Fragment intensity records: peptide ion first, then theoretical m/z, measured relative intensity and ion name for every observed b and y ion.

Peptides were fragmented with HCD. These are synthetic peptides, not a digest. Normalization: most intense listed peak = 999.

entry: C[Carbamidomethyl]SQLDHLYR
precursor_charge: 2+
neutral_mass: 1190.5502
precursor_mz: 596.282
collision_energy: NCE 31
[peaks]
175.119 = 320 y1
248.070 = 300 b2
294.666 = 60 y4++
338.182 = 490 y2
352.180 = 40 y5++
376.129 = 440 b3
408.722 = 60 y6++
451.266 = 370 y3
472.751 = 100 y7++
489.213 = 70 b4
516.267 = 300 y8++
588.325 = 999 y4
604.240 = 70 b5
703.352 = 989 y5
741.298 = 140 b6
816.436 = 839 y6
854.383 = 110 b7
944.495 = 529 y7
1017.446 = 40 b8
1031.527 = 280 y8

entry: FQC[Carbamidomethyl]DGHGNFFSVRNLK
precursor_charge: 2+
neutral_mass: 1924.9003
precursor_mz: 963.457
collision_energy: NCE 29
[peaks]
260.197 = 71 y2
276.134 = 571 b2
374.240 = 178 y3
436.165 = 143 b3
530.341 = 357 y4
551.192 = 250 b4
629.409 = 143 y5
688.365 = 535 y12++
716.441 = 500 y6
745.272 = 464 b6
745.879 = 143 y13++
776.841 = 143 b13++
802.294 = 214 b7
825.894 = 820 y14++
833.863 = 357 b14++
863.510 = 250 y7
889.923 = 178 y15++
890.405 = 642 b15++
916.337 = 143 b8
1010.578 = 285 y8
1063.405 = 250 b9
1124.621 = 321 y9
1181.643 = 999 y10
1210.474 = 178 b10
1318.702 = 214 y11
1375.723 = 500 y12
1396.574 = 143 b12
1490.750 = 178 y13
1650.781 = 285 y14

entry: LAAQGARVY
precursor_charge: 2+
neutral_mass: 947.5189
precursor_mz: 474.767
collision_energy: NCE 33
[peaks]
182.081 = 110 y1
185.128 = 959 b2
256.166 = 120 b3
281.150 = 40 y2
334.696 = 20 b7++
347.188 = 60 y6++
382.706 = 30 y7++
384.224 = 40 b4
437.251 = 50 y3
508.288 = 90 y4
565.309 = 999 y5
668.384 = 30 b7
693.368 = 390 y6
764.405 = 759 y7
835.442 = 340 y8

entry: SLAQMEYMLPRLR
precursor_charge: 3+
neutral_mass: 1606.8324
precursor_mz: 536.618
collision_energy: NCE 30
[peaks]
175.119 = 40 y1
201.123 = 190 b2
272.160 = 30 b3
393.244 = 10 y6++
474.776 = 80 y7++
539.297 = 110 y8++
541.357 = 20 y4
604.818 = 370 y9++
660.826 = 60 b11++
668.847 = 280 y10++
704.365 = 999 y11++
760.907 = 10 y12++

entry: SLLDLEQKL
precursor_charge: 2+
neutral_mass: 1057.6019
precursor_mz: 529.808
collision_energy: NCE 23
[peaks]
132.102 = 70 y1
201.123 = 579 b2
260.197 = 80 y2
314.207 = 130 b3
388.255 = 50 y3
429.234 = 90 b4
429.750 = 230 y7++
464.261 = 70 b8++
486.292 = 30 y8++
517.298 = 110 y4
542.318 = 50 b5
630.382 = 150 y5
671.361 = 40 b6
745.409 = 529 y6
799.420 = 70 b7
858.493 = 999 y7
927.515 = 60 b8

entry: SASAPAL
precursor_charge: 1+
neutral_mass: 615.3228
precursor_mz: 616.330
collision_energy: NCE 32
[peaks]
132.102 = 30 y1
159.076 = 80 b2
203.139 = 90 y2
246.108 = 80 b3
300.192 = 999 y3
317.146 = 30 b4
371.229 = 80 y4
414.198 = 70 b5
485.235 = 40 b6

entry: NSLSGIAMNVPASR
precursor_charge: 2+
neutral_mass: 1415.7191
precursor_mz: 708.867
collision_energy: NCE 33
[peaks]
175.119 = 120 y1
202.082 = 250 b2
262.151 = 50 y2
315.166 = 270 b3
333.188 = 10 y3
402.198 = 40 b4
430.241 = 579 y4
459.220 = 30 b5
529.309 = 120 y5
572.304 = 30 b6
643.352 = 240 y6
774.393 = 430 y7
845.430 = 999 y8
958.514 = 200 y9
987.493 = 10 b10
1015.535 = 460 y10
1084.546 = 40 b11
1102.567 = 779 y11
1215.651 = 90 y12

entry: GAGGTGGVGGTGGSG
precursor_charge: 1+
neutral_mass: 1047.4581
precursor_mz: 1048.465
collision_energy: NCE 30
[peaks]
220.093 = 79 y3
243.109 = 237 b4
344.156 = 131 b5
378.162 = 999 y5
435.183 = 210 y6
458.199 = 158 b7
492.205 = 999 y7
557.268 = 473 b8
591.273 = 315 y8
614.289 = 210 b9
648.295 = 368 y9
671.311 = 762 b10
705.316 = 447 y10
772.358 = 131 b11
806.364 = 210 y11
829.380 = 263 b12
863.385 = 237 y12
886.401 = 105 b13
920.407 = 421 y13

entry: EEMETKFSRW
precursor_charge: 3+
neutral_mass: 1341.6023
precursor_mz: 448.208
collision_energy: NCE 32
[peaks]
205.097 = 60 y1
259.092 = 30 b2
361.198 = 60 y2
362.200 = 140 y5++
412.724 = 170 y6++
448.230 = 509 y3
477.246 = 80 y7++
542.766 = 160 y8++
595.299 = 999 y4
607.287 = 20 y9++
723.394 = 220 y5
824.441 = 220 y6
953.484 = 90 y7

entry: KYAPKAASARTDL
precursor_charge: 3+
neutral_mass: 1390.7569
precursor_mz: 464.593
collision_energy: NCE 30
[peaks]
132.102 = 291 y1
292.166 = 38 b2
294.679 = 51 b5++
330.197 = 101 b6++
363.203 = 164 b3
365.716 = 76 b7++
367.196 = 25 y7++
402.714 = 13 y8++
409.232 = 13 b8++
460.255 = 152 b4
466.762 = 190 y9++
504.278 = 76 y4
515.288 = 999 y10++
550.807 = 531 y11++
575.315 = 265 y5
588.350 = 177 b5
630.838 = 38 b12++
632.338 = 759 y12++
659.388 = 38 b6
662.347 = 911 y6
733.384 = 822 y7
804.421 = 658 y8
932.516 = 76 y9
1029.569 = 76 y10